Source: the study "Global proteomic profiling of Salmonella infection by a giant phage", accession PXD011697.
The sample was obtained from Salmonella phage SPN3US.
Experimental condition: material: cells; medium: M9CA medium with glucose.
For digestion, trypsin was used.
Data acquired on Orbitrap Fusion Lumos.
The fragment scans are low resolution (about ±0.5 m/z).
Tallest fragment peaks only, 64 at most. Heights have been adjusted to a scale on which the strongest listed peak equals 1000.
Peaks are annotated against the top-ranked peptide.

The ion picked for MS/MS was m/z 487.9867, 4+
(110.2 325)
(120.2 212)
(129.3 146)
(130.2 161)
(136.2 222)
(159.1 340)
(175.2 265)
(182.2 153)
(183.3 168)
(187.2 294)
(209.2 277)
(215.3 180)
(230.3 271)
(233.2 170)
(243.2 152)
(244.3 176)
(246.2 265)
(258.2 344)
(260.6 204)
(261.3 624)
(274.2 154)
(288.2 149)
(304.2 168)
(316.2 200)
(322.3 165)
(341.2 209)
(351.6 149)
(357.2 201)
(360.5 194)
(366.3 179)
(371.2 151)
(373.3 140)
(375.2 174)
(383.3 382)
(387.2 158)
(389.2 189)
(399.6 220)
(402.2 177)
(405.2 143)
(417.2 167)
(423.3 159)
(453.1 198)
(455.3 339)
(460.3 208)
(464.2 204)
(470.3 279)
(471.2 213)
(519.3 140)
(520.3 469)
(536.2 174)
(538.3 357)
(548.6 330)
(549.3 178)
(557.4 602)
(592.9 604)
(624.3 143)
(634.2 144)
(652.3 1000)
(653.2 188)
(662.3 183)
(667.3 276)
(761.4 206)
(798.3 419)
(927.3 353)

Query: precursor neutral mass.
1947.918 Da [(m/z − 1.00728) × 4].

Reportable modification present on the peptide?
No.

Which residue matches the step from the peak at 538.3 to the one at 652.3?
A gap of 114.0 fits asparagine (N), residue mass 114.0.

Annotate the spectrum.
175.2,y1
246.2,y2
383.3,y3
520.3,y4
667.3,y5
798.3,y6
927.3,y7
557.4,y8^2+
592.9,y9^2+
209.2,b2
322.3,b3
423.3,b4
538.3,b5
652.3,b6
304.2,b3-18
405.2,b4-18
110.2,H immonium
120.2,F immonium
159.1,W immonium
653.2,b6 M+1

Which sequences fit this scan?
HALTDNIAWEMFHHAR, 0.99

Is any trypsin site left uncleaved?
None were missed.

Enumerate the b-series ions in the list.
b2, b3, b4, b5 and b6.

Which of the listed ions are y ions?
y1, y2, y3, y4, y5, y6, y7, y8 and y9.

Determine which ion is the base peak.
Peak m/z 652.3 -> b6: the first 6 residues (HALTDN), charge 1+.